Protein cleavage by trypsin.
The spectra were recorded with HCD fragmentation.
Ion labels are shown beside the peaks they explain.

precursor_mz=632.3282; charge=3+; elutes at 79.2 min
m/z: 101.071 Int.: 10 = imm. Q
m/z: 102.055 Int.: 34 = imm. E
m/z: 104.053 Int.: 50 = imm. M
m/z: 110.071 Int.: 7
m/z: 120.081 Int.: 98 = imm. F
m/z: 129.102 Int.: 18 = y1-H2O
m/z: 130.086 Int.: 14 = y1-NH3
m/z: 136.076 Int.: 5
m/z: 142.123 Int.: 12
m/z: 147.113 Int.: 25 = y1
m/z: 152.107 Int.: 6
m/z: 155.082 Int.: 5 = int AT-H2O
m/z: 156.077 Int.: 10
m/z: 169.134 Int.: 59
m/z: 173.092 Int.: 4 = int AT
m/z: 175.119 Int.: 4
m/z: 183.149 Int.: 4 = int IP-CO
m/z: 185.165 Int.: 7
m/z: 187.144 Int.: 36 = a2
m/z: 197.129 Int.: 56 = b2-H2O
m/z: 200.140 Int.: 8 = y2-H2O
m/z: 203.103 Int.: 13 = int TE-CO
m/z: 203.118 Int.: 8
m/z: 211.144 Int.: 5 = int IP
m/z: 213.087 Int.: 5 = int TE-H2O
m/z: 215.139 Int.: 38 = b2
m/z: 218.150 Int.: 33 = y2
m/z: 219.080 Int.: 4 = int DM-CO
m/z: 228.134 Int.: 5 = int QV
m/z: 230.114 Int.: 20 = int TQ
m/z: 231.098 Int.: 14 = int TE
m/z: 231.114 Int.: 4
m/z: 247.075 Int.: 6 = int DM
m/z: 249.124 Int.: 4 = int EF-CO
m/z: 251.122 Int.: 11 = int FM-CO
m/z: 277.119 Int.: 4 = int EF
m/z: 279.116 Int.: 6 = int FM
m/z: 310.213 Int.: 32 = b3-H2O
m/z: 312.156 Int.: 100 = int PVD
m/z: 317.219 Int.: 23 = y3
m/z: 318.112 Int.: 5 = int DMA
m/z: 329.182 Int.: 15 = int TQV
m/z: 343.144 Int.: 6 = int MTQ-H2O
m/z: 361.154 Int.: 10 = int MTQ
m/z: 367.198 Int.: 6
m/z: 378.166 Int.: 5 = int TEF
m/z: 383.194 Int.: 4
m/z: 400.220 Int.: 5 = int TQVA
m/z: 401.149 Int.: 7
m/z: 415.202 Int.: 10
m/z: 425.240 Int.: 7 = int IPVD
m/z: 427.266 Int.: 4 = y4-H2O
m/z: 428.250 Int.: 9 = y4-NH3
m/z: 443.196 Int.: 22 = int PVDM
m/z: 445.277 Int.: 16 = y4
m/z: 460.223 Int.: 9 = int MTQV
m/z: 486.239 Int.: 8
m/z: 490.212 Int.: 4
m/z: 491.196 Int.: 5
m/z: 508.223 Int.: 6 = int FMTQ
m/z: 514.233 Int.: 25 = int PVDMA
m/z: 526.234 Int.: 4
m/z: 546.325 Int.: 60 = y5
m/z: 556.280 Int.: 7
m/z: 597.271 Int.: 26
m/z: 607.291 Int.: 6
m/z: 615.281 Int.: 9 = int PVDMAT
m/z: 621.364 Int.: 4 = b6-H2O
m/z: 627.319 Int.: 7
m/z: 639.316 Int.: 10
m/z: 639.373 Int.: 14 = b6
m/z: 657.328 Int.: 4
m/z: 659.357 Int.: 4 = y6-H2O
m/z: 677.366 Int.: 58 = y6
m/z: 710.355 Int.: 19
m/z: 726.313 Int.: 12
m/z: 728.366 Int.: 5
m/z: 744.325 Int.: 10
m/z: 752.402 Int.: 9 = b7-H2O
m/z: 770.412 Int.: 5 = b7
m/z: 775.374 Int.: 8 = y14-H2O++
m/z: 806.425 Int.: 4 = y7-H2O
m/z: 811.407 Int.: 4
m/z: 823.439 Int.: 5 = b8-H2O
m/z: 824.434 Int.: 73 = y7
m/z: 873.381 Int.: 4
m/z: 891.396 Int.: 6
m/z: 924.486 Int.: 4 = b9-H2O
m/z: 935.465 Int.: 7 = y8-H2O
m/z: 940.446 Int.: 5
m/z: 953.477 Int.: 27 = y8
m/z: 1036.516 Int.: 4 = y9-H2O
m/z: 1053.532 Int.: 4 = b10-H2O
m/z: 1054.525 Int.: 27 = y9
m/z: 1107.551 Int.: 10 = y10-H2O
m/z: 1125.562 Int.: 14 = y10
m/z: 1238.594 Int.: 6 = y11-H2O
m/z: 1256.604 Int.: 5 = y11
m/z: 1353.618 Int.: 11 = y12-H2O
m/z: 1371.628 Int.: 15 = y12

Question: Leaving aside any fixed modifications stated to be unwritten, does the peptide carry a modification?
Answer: Modifications to report: none.

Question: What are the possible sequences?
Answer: LTIPVDMATEFMTQVAK
Confidence: 0.99